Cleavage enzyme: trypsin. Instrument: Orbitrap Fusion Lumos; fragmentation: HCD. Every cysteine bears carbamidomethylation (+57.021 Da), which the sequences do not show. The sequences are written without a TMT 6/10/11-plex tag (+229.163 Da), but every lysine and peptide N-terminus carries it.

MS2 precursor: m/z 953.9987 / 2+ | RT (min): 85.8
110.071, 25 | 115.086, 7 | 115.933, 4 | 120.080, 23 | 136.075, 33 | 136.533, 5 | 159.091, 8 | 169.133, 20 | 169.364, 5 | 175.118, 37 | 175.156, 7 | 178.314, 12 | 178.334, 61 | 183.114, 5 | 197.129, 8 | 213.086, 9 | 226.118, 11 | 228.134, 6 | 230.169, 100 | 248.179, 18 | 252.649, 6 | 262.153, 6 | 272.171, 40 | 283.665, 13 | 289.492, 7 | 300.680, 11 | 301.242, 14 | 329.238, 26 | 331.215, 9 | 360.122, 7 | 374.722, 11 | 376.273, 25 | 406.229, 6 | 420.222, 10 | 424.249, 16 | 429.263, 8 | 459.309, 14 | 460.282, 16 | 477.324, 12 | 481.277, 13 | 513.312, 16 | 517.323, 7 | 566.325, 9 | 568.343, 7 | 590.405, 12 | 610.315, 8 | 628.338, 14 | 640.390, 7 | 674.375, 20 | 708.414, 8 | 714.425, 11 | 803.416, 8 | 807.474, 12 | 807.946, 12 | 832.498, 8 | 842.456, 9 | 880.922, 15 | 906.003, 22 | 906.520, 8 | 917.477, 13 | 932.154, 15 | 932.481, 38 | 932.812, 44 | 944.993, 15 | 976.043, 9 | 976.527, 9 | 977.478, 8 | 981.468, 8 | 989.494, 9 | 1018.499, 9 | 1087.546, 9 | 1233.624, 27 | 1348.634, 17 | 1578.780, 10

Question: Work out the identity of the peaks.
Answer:
| m/z | ion |
|---|---|
| 175.118 | y1 +R |
| 262.153 | y2 +S |
| 1233.624 | y10 |
| 1348.634 | y11 +D |
| 1578.780 | y13 +MV |
| 329.238 | b1 +V |
| 460.282 | b2 +M |
| 674.375 | b4 +VD |
| 803.416 | b5 +E |
| 917.477 | b6 +N |
| 1018.499 | b7 +T |
| 1087.546 | y9-NH3 |
| 301.242 | a1 |
| 944.993 | p-H2O^2 |
| 159.091 | immonium W |
| 230.169 | cleaved tag |

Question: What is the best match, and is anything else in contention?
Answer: VMVDENTWTNLLSR [99%]

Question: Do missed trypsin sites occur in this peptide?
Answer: There are none.

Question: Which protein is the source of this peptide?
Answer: Centrosomal protein of 44 kDa (CEP44, Q9C0F1), residues 269 to 282.

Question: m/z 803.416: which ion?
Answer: It is b5 at m/z 803.416: the first 5 residues (VMVDE), charge 1+.

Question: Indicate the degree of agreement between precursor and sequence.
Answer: Taking 953.9983 as the calculated m/z, the error equals +0.4 ppm.